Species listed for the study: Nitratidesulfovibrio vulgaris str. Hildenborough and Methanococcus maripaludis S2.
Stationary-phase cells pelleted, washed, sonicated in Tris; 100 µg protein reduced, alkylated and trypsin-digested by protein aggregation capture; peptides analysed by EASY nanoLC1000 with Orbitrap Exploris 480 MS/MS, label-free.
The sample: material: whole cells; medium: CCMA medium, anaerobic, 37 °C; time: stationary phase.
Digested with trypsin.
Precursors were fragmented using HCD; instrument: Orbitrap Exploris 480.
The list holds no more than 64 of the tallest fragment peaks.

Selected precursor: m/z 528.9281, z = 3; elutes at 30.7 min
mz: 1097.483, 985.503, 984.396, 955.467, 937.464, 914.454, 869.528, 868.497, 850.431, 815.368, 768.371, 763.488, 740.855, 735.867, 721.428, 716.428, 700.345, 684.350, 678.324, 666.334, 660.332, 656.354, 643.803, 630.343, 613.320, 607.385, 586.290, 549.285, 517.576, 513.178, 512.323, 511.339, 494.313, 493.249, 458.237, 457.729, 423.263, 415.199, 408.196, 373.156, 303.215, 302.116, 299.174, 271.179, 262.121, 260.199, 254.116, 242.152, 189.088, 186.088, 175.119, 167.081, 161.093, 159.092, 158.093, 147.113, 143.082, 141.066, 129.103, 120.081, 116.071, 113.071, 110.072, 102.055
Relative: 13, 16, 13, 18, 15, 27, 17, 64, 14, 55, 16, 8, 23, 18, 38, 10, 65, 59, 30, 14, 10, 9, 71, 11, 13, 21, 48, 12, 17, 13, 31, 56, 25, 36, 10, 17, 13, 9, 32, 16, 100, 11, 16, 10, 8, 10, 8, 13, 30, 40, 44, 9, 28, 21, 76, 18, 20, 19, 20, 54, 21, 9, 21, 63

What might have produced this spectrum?
#1 NALDWAVHEMDKR, secure, 99%

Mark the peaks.
102.055 → E immonium
110.072 → H immonium
158.093 → a_2
159.092 → W immonium
175.119 → y_1
186.088 → b_2
271.179 → a_3
299.174 → b_3
302.116 → internal-DW
303.215 → y_2
408.196 → y_6++
415.199 → internal-LDW
457.729 → y_7++
493.249 → y_8++
513.178 → internal-HEMD
549.285 → y_4
586.290 → y_9++
643.803 → y_10++
678.324 → y_5
700.345 → y_11++
735.867 → y_12++
914.454 → y_7
985.503 → y_8
Looks chimeric with: STFNLAYLK/2 at m/z 528.79, with y_1 147.113, b_2 189.088, y_2 260.199, y_3 423.263, y_5 607.385, y_6 721.428, y_7 868.497